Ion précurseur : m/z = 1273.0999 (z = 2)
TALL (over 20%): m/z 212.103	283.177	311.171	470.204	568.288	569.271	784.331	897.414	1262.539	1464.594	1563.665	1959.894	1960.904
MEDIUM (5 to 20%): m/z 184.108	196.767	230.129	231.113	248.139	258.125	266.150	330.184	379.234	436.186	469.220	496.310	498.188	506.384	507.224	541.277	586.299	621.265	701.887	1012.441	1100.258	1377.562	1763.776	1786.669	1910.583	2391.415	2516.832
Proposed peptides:
1. QFPNVPVSIVSDSYDIYNAC(cam)EK: 0.99
Molecular formula: C113H169N27O38S | Calculated monoisotopic mass: 2544.1843 Da | Error: +0.4 ppm | Protein: Nicotinamide phosphoribosyltransferase (nampt1, A0A8C4IQ94) | Residues: 251-272
Assignments: [(184.108, "internal PN-CO"), (212.103, "internal PN"), (248.139, "a2"), (258.125, "b2-H2O"), (311.171, "internal PNV"), (436.186, "y3"), (469.220, "b4-H2O"), (470.204, "b4-NH3"), (496.310, "internal PVSIV"), (507.224, "y4"), (568.288, "b5-H2O"), (569.271, "b5-NH3"), (586.299, "b5"), (621.265, "y5"), (784.331, "y6"), (897.414, "y7"), (1012.441, "y8"), (1262.539, "y10"), (1377.562, "y11"), (1464.594, "y12"), (1563.665, "y13"), (1763.776, "y15"), (1959.894, "y17"), (1960.904, "y17 13C")]

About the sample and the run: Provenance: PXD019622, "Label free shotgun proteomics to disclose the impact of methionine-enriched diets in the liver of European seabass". The sample under study is from Dicentrarchus labrax. The sample: material: liver; time: 85 days of feeding. The peptides come from proteins digested with trypsin. Instrument = Q Exactive.